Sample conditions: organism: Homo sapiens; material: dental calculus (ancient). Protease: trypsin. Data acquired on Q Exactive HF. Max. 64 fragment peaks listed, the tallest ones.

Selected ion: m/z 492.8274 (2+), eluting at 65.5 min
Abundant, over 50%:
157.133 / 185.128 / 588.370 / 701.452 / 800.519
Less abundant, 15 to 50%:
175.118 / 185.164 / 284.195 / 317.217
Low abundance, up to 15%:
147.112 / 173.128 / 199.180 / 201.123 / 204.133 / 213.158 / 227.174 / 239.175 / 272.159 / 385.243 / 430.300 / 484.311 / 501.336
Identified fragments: 157.133 a(2), 185.128 b(2), 701.452 y(7), 800.519 y(8), 588.370 y(6), 185.164 int. LV-CO, 284.195 b(3), 317.217 y(3), 204.133 y(2), 199.180 int. LL-CO, 213.158 int. LV, 272.159 int. LSA, 385.243 int. LSAL, 501.336 y(5), 173.128 int. LS-CO, 201.123 int. LS, 484.311 b(5), 430.300 y(4), 147.112 y(1), 227.174 int. LL
Assignment: ALVLSALLGK (confidence 99%)
PTMs: none | Molecular formula: C46H85N11O12 | Error: +2.4 ppm | Share of listed intensity explained: 95% | Backbone bonds with an ion: 8 of 9 | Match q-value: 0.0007